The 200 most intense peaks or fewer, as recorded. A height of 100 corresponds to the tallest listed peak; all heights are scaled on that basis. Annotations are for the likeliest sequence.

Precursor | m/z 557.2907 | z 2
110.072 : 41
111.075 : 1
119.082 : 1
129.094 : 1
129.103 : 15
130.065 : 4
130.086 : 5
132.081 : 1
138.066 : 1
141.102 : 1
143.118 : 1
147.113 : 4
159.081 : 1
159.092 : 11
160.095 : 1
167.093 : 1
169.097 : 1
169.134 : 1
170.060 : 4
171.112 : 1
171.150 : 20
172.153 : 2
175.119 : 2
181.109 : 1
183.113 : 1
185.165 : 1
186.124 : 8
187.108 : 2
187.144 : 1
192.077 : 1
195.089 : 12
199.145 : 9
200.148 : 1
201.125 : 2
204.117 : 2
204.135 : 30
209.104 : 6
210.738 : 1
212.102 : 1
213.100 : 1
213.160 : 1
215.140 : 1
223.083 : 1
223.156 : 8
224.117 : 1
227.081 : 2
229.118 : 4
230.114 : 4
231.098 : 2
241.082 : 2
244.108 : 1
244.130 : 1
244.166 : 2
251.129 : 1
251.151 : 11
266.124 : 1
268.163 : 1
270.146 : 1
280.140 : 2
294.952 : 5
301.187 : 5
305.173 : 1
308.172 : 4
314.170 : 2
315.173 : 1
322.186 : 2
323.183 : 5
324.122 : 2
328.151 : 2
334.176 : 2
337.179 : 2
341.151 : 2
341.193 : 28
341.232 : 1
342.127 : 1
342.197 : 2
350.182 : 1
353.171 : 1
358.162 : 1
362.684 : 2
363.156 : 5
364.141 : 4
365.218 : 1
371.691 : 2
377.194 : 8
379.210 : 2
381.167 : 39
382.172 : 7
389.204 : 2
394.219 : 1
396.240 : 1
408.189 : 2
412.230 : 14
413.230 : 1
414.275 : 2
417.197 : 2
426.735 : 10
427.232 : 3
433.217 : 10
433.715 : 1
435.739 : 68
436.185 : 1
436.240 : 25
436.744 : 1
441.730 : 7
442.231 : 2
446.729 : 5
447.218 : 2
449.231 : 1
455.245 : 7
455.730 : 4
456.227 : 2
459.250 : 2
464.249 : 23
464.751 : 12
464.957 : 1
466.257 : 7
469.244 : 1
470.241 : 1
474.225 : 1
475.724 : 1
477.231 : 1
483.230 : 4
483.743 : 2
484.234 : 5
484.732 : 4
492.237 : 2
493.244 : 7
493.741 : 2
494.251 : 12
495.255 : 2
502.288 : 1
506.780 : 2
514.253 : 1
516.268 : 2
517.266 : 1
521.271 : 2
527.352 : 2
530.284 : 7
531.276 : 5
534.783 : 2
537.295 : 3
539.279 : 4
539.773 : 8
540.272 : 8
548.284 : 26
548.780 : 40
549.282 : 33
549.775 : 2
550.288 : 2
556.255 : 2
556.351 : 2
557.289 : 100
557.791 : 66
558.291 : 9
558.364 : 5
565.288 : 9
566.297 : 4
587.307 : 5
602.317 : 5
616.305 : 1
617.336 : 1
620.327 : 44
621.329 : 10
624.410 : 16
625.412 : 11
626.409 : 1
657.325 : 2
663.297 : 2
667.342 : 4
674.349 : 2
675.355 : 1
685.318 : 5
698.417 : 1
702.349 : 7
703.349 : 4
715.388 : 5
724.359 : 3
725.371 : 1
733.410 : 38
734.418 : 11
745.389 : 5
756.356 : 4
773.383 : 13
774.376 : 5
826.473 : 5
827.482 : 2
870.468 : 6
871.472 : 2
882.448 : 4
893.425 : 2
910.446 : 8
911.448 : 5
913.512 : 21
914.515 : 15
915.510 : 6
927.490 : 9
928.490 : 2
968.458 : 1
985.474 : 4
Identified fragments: 557.289: precursor++; 435.739: y8++; 557.791: precursor++ M+1; 620.327: y6+; 110.072: imm(H); 548.780: precursor-NH3++; 381.167: b3+; 733.410: y7+; 549.282: precursor-NH3++ M+1; 204.135: y2+; 341.193: y3+; 548.284: precursor-H2O++; 436.240: y8++ M+1; 464.249: y9++; 129.103: y1-H2O+; 412.230: y4+; 773.383: b7+; 494.251: b4+; 464.751: y9++ M+1; 195.089: int(GH); 734.418: y7+ M+1; 251.151: int(HL); 159.092: imm(W); 621.329: y6+ M+1; 565.288: b5+; 558.291: precursor++ M+2; 927.490: y9+; 910.446: b8+; 223.156: int(HL-CO); 186.124: y2-H2O+; 382.172: b3+ M+1; 702.349: b6+; 466.257: a4+; 209.104: int(AH); 870.468: y8+; 323.183: y3-H2O+; 363.156: b3-H2O+; 911.448: b8+ M+1; 484.234: b9++; 745.389: a7+; 130.086: y1-NH3+; 147.113: y1+; 703.349: b6+ M+1; 882.448: a8+; 455.730: b8++; 308.172: int(GHL); 484.732: b9++ M+1; 566.297: b5+ M+1; 537.295: a5+; 280.140: int(AHA); 674.349: a6+; 928.490: y9+ M+1; 342.197: y3+ M+1; 495.255: b4+ M+1; 379.210: int(GHLA); 322.186: int(HLA); 871.472: y8+ M+1; 417.197: int(AHAH); 187.108: y2-NH3+; 167.093: int(GH-CO); 436.744: y8++ M+2; 413.230: y4+ M+1; 266.124: int(AHG); 181.109: int(AH-CO); 244.108: b2+; 675.355: a6+ M+1; 353.171: a3+; 394.219: y4-H2O+; 160.095: imm(W) M+1; 111.075: imm(H) M+1
Peptide call: WGHLAHAHGK
Confidence: high
Other contenders: none in contention
Modified residues: none; Formula: C51H72N18O11; Precursor error: +3.6 ppm; Backbone bonds with an ion: 9 of 9; Protein match: Carbohydrate sulfotransferase 15 (CHST15, Q7LFX5); Location: 237-246; Taxon: Homo sapiens; Measured neutral mass: 1112.567 Da; Stretches of unproven order: none

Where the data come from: Taxon: Homo sapiens. Peptide fragmentation: HCD.